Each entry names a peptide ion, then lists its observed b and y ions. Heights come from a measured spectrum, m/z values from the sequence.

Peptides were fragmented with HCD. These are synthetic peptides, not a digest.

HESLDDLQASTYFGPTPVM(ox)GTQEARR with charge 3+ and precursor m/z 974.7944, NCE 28
<peaks>
m/z = 175.119 y = 7 assignment = y1
m/z = 267.109 y = 100 assignment = b2
m/z = 354.141 y = 11 assignment = b3
m/z = 402.257 y = 4 assignment = y3
m/z = 467.225 y = 6 assignment = b4
m/z = 580.796 y = 8 assignment = y10^2+
m/z = 582.252 y = 11 assignment = b5
m/z = 679.846 y = 6 assignment = y12^2+
m/z = 697.279 y = 13 assignment = b6
m/z = 708.357 y = 8 assignment = y13^2+
m/z = 781.891 y = 5 assignment = y14^2+
m/z = 810.363 y = 11 assignment = b7
m/z = 863.422 y = 4 assignment = y15^2+
m/z = 913.946 y = 6 assignment = y16^2+
m/z = 938.421 y = 7 assignment = b8
m/z = 957.462 y = 15 assignment = y17^2+
m/z = 992.981 y = 17 assignment = y18^2+
m/z = 1009.458 y = 6 assignment = b9
m/z = 1057.010 y = 16 assignment = y19^2+
m/z = 1113.552 y = 30 assignment = y20^2+
m/z = 1171.066 y = 13 assignment = y21^2+
m/z = 1228.579 y = 18 assignment = y22^2+
m/z = 1285.121 y = 14 assignment = y23^2+
m/z = 1328.637 y = 90 assignment = y24^2+
m/z = 1360.602 y = 4 assignment = b12
m/z = 1393.159 y = 39 assignment = y25^2+
</peaks>

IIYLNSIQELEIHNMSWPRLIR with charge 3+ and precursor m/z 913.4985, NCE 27
<peaks>
m/z = 175.119 y = 7 assignment = y1
m/z = 227.175 y = 30 assignment = b2
m/z = 390.239 y = 22 assignment = b3
m/z = 711.893 y = 10 assignment = y11^2+
m/z = 776.414 y = 6 assignment = y12^2+
m/z = 832.956 y = 6 assignment = y13^2+
m/z = 897.478 y = 16 assignment = y14^2+
m/z = 961.507 y = 46 assignment = y15^2+
m/z = 1018.049 y = 22 assignment = y16^2+
m/z = 1061.565 y = 30 assignment = y17^2+
m/z = 1118.586 y = 88 assignment = y18^2+
m/z = 1175.128 y = 39 assignment = y19^2+
m/z = 1256.660 y = 100 assignment = y20^2+
</peaks>

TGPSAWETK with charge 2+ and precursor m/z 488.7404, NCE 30
<peaks>
m/z = 147.113 y = 5 assignment = y1
m/z = 159.076 y = 14 assignment = b2
m/z = 248.160 y = 21 assignment = y2
m/z = 256.129 y = 4 assignment = b3
m/z = 343.161 y = 1 assignment = b4
m/z = 377.203 y = 4 assignment = y3
m/z = 409.706 y = 100 assignment = y7^2+
m/z = 438.217 y = 7 assignment = y8^2+
m/z = 563.282 y = 14 assignment = y4
m/z = 600.278 y = 1 assignment = b6
m/z = 634.320 y = 20 assignment = y5
m/z = 721.352 y = 44 assignment = y6
m/z = 729.320 y = 1 assignment = b7
m/z = 818.404 y = 27 assignment = y7
m/z = 875.426 y = 12 assignment = y8
</peaks>

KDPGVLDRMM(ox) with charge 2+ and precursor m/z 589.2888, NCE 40
<peaks>
m/z = 166.053 y = 100 assignment = y1
m/z = 244.129 y = 35 assignment = b2
m/z = 297.094 y = 3 assignment = y2
m/z = 341.182 y = 8 assignment = b3
m/z = 398.203 y = 2 assignment = b4
m/z = 453.195 y = 14 assignment = y3
m/z = 467.728 y = 12 assignment = y8^2+
m/z = 497.272 y = 5 assignment = b5
m/z = 568.222 y = 14 assignment = y4
m/z = 681.306 y = 26 assignment = y5
m/z = 725.383 y = 2 assignment = b7
m/z = 780.374 y = 10 assignment = y6
m/z = 837.396 y = 33 assignment = y7
m/z = 934.448 y = 36 assignment = y8
m/z = 1049.475 y = 3 assignment = y9
</peaks>

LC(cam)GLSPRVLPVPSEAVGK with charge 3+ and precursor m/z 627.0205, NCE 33
<peaks>
m/z = 147.113 y = 10 assignment = y1
m/z = 204.134 y = 35 assignment = y2
m/z = 274.122 y = 30 assignment = b2
m/z = 303.203 y = 16 assignment = y3
m/z = 331.143 y = 17 assignment = b3
m/z = 344.187 y = 19 assignment = y7^2+
m/z = 374.240 y = 12 assignment = y4
m/z = 392.710 y = 2 assignment = b7^2+
m/z = 442.245 y = 15 assignment = b8^2+
m/z = 442.248 y = 15 assignment = y9^2+
m/z = 444.228 y = 2 assignment = b4
m/z = 498.787 y = 9 assignment = b9^2+
m/z = 498.790 y = 9 assignment = y10^2+
m/z = 503.282 y = 4 assignment = y5
m/z = 547.313 y = 7 assignment = b10^2+
m/z = 548.324 y = 1 assignment = y11^2+
m/z = 590.314 y = 8 assignment = y6
m/z = 626.375 y = 1 assignment = y12^2+
m/z = 628.312 y = 1 assignment = b6
m/z = 674.901 y = 10 assignment = y13^2+
m/z = 687.367 y = 65 assignment = y7
m/z = 718.417 y = 20 assignment = y14^2+
m/z = 774.959 y = 7 assignment = y15^2+
m/z = 784.413 y = 1 assignment = b7
m/z = 786.436 y = 5 assignment = y8
m/z = 803.470 y = 100 assignment = y16^2+
m/z = 883.482 y = 73 assignment = b8
m/z = 883.485 y = 73 assignment = y17^2+
m/z = 883.488 y = 73 assignment = y9
m/z = 996.566 y = 12 assignment = b9
m/z = 996.572 y = 12 assignment = y10
m/z = 1192.687 y = 6 assignment = b11
</peaks>

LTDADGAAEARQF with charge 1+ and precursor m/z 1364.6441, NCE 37
<peaks>
m/z = 215.139 y = 4 assignment = b2
m/z = 294.145 y = 7 assignment = y2
m/z = 330.166 y = 5 assignment = b3
m/z = 450.246 y = 4 assignment = y3
m/z = 516.230 y = 4 assignment = b5
m/z = 521.283 y = 42 assignment = y4
m/z = 644.289 y = 6 assignment = b7
m/z = 650.326 y = 4 assignment = y5
m/z = 849.421 y = 100 assignment = y8
m/z = 1035.485 y = 29 assignment = y10
m/z = 1071.506 y = 6 assignment = b11
</peaks>

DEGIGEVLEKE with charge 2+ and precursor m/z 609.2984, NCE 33
<peaks>
m/z = 148.060 y = 46 assignment = y1
m/z = 245.077 y = 100 assignment = b2
m/z = 276.155 y = 34 assignment = y2
m/z = 405.198 y = 17 assignment = y3
m/z = 487.264 y = 7 assignment = y9^2+
m/z = 518.282 y = 13 assignment = y4
m/z = 535.772 y = 3 assignment = b10^2+
m/z = 551.785 y = 7 assignment = y10^2+
m/z = 813.399 y = 9 assignment = b8
m/z = 942.441 y = 17 assignment = b9
m/z = 973.520 y = 16 assignment = y9
m/z = 1070.536 y = 3 assignment = b10
</peaks>

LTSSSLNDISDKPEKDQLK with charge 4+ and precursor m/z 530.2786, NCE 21
<peaks>
m/z = 147.113 y = 1 assignment = y1
m/z = 215.139 y = 39 assignment = b2
m/z = 260.197 y = 1 assignment = y2
m/z = 302.171 y = 1 assignment = b3
m/z = 316.192 y = 1 assignment = y5^2+
m/z = 329.194 y = 2 assignment = y8^3+
m/z = 388.255 y = 1 assignment = y3
m/z = 389.203 y = 1 assignment = b4
m/z = 396.547 y = 1 assignment = y10^3+
m/z = 429.240 y = 1 assignment = y7^2+
m/z = 434.242 y = 6 assignment = y11^3+
m/z = 472.584 y = 4 assignment = y12^3+
m/z = 476.235 y = 4 assignment = b5
m/z = 493.287 y = 3 assignment = y8^2+
m/z = 503.282 y = 1 assignment = y4
m/z = 510.598 y = 12 assignment = y13^3+
m/z = 548.293 y = 3 assignment = y14^3+
m/z = 550.801 y = 3 assignment = y9^2+
m/z = 577.304 y = 6 assignment = y15^3+
m/z = 589.319 y = 3 assignment = b6
m/z = 594.317 y = 53 assignment = y10^2+
m/z = 606.314 y = 8 assignment = y16^3+
m/z = 635.325 y = 100 assignment = y17^3+
m/z = 650.859 y = 11 assignment = y11^2+
m/z = 658.000 y = 2 assignment = b18^3+
m/z = 669.008 y = 28 assignment = y18^3+
m/z = 703.362 y = 1 assignment = b7
m/z = 708.372 y = 10 assignment = y12^2+
m/z = 765.394 y = 8 assignment = y13^2+
m/z = 818.389 y = 7 assignment = b8
m/z = 821.936 y = 1 assignment = y14^2+
m/z = 857.473 y = 1 assignment = y7
m/z = 865.452 y = 4 assignment = y15^2+
m/z = 908.968 y = 2 assignment = y16^2+
</peaks>

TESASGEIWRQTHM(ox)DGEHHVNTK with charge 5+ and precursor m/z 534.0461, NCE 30
<peaks>
m/z = 147.113 y = 10 assignment = y1
m/z = 231.098 y = 53 assignment = b2
m/z = 248.160 y = 5 assignment = y2
m/z = 299.669 y = 17 assignment = y5^2+
m/z = 318.130 y = 4 assignment = b3
m/z = 362.203 y = 10 assignment = y3
m/z = 368.198 y = 8 assignment = y6^2+
m/z = 461.230 y = 10 assignment = y8^2+
m/z = 569.266 y = 5 assignment = y14^3+
m/z = 592.262 y = 10 assignment = y10^2+
m/z = 598.331 y = 9 assignment = y5
m/z = 631.292 y = 14 assignment = y15^3+
m/z = 660.791 y = 6 assignment = y11^2+
m/z = 668.987 y = 16 assignment = y16^3+
m/z = 711.315 y = 4 assignment = y12^2+
m/z = 712.001 y = 7 assignment = y17^3+
m/z = 731.008 y = 31 assignment = y18^3+
m/z = 735.390 y = 4 assignment = y6
m/z = 760.019 y = 100 assignment = y19^3+
m/z = 783.698 y = 16 assignment = y20^3+
</peaks>

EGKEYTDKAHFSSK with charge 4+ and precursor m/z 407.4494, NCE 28
<peaks>
m/z = 147.113 y = 20 assignment = y1
m/z = 226.119 y = 10 assignment = y6^3+
m/z = 234.145 y = 28 assignment = y2
m/z = 234.626 y = 44 assignment = y4^2+
m/z = 268.817 y = 4 assignment = y7^3+
m/z = 303.156 y = 12 assignment = y5^2+
m/z = 307.159 y = 7 assignment = y8^3+
m/z = 315.166 y = 8 assignment = b3
m/z = 321.177 y = 76 assignment = y3
m/z = 338.674 y = 20 assignment = y6^2+
m/z = 340.842 y = 19 assignment = y9^3+
m/z = 387.184 y = 5 assignment = b10^3+
m/z = 395.196 y = 27 assignment = y10^3+
m/z = 402.722 y = 51 assignment = y7^2+
m/z = 436.207 y = 2 assignment = b11^3+
m/z = 438.210 y = 4 assignment = y11^3+
m/z = 444.209 y = 9 assignment = b4
m/z = 460.235 y = 100 assignment = y8^2+
m/z = 465.218 y = 4 assignment = b12^3+
m/z = 468.245 y = 59 assignment = y4
m/z = 476.225 y = 12 assignment = b8^2+
m/z = 480.909 y = 8 assignment = y12^3+
m/z = 494.228 y = 42 assignment = b13^3+
m/z = 499.916 y = 28 assignment = y13^3+
m/z = 510.759 y = 77 assignment = y9^2+
m/z = 580.273 y = 8 assignment = b10^2+
m/z = 592.291 y = 11 assignment = y10^2+
m/z = 605.304 y = 18 assignment = y5
m/z = 607.272 y = 4 assignment = b5
m/z = 656.812 y = 9 assignment = y11^2+
m/z = 676.341 y = 27 assignment = y6
m/z = 804.436 y = 4 assignment = y7
m/z = 919.463 y = 2 assignment = y8
</peaks>

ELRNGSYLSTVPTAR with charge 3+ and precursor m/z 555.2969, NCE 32
<peaks>
m/z = 175.119 y = 12 assignment = y1
m/z = 222.632 y = 13 assignment = y4^2+
m/z = 243.134 y = 3 assignment = b2
m/z = 246.156 y = 2 assignment = y2
m/z = 272.166 y = 1 assignment = y5^2+
m/z = 347.204 y = 4 assignment = y3
m/z = 399.235 y = 1 assignment = b3
m/z = 410.701 y = 3 assignment = b7^2+
m/z = 444.257 y = 100 assignment = y4
m/z = 467.243 y = 4 assignment = b8^2+
m/z = 513.278 y = 2 assignment = b4
m/z = 543.325 y = 12 assignment = y5
m/z = 561.283 y = 1 assignment = b10^2+
m/z = 570.299 y = 2 assignment = b5
m/z = 644.373 y = 18 assignment = y6
m/z = 657.331 y = 11 assignment = b6
m/z = 659.344 y = 2 assignment = b12^2+
m/z = 711.378 y = 6 assignment = y13^2+
m/z = 731.405 y = 35 assignment = y7
m/z = 767.920 y = 2 assignment = y14^2+
m/z = 820.395 y = 40 assignment = b7
m/z = 844.489 y = 4 assignment = y8
m/z = 933.479 y = 10 assignment = b8
m/z = 1020.511 y = 2 assignment = b9
m/z = 1121.559 y = 3 assignment = b10
m/z = 1220.627 y = 1 assignment = b11
</peaks>